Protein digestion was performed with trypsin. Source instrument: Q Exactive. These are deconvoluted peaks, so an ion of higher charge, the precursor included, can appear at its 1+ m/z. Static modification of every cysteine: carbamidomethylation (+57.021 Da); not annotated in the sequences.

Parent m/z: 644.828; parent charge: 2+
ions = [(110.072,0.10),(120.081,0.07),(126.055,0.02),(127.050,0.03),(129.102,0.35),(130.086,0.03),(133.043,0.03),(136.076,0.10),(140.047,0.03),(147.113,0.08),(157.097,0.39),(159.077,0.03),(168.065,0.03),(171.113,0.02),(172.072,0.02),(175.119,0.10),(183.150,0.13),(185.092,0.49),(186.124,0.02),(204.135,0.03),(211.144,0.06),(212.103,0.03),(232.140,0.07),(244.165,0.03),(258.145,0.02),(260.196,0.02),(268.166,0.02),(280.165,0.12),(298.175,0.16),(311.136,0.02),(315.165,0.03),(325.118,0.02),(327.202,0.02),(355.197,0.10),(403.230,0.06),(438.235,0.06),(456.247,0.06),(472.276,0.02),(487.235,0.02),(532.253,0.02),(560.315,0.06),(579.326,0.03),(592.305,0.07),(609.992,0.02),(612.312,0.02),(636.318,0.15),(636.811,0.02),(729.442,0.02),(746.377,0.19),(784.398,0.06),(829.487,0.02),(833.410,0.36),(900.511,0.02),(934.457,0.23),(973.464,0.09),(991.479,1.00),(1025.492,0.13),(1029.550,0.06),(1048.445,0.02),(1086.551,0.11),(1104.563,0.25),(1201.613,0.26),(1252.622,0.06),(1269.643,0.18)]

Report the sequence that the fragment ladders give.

The precursor's neutral mass is 1287.641 Da, given m/z 644.828 and charge 2+.

We read the y series from the C-terminus, starting from water plus a proton (19.018):
y1 175.119: +156.101 = R
y2 232.140: +57.021 = G
y 560.315: +328.175 = an unresolved gap
y 746.377: +186.062 = a gap (could be W, or A + D, or E + G, in either order)
y 833.410: +87.033 = S
y 934.457: +101.047 = T
y 991.479: +57.022 = G
y 1104.563: +113.084 = L/I
y 1201.613: +97.050 = P
The whole peptide (MH+) lies 87.04 above the last y ion, matching S

The b ions, taken from the N-terminus, build up from a proton (1.007):
b2 185.092: +184.085 = a gap (could be P + S, in either order)
b3 298.175: +113.083 = L/I
b4 355.197: +57.022 = G
b5 456.247: +101.050 = T

The steps fix SPLGTS[gap 186.062][gap 328.175]GR, where a mass stands for residues that they leave open. I and L are not distinguished.

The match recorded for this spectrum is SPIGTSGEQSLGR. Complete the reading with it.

186.062 Da is GE, whose residues add up to 186.064.
328.175 Da is QSL, whose residues add up to 328.175.
The whole peptide comes to 1287.642 Da, against 1287.641 measured.

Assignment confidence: 0.99
Peak labels: y1 = 175.12 | y2 = 232.14 | y5 = 560.32 | y7 = 746.38 | y8 = 833.41 | y9 = 934.46 | y10 = 991.48 | y11 = 1104.56 | y12 = 1201.61 | b2 = 185.09 | b3 = 298.18 | b4 = 355.20 | b5 = 456.25 | y10-H2O = 973.46 | y10-H2O++ = 487.24 | y11-H2O = 1086.55 | y12-H2O++ = 592.31 | b3-H2O = 280.17 | b5-H2O = 438.24 | a2 = 157.10 | a4 = 327.20 | precursor-NH3++ = 636.32 | int(GT) = 159.08 | int(IG) = 171.11 | int(PI-CO) = 183.15 | int(PI) = 211.14 | int(SLG) = 258.15 | int(PIG) = 268.17